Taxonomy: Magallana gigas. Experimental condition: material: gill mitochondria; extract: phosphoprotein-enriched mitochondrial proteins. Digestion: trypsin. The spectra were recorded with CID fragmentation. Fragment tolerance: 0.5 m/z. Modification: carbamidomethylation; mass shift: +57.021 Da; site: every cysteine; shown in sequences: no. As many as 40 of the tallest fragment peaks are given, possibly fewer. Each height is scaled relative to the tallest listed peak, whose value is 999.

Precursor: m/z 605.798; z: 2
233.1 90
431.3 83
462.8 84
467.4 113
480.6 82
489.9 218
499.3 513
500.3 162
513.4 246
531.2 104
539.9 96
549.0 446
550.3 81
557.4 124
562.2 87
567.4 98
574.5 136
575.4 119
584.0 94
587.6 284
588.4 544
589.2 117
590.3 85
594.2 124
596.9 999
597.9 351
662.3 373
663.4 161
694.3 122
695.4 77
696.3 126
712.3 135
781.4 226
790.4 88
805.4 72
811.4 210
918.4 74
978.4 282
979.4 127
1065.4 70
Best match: TMSTQYPVQR
Match confidence: 90%
Next best: none
Modifications: none; Molecular formula: C51H83N15O17S; Monoisotopic mass: 1209.5812 Da; Bond coverage: 4 of 9; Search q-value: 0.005; Measured neutral mass: 1209.581 Da; Order taken from the database: T1-M2, S3-T4, P7-R10
Annotated peaks:
233.1 b2
489.9 y8 2+
499.3 y4
500.3 y4 iso1
531.2 b5-H2O
596.9 prec-H2O 2+
662.3 y5
663.4 y5 iso1
694.3 b6-H2O
712.3 b6
790.4 y6
978.4 y8
979.4 y8 iso1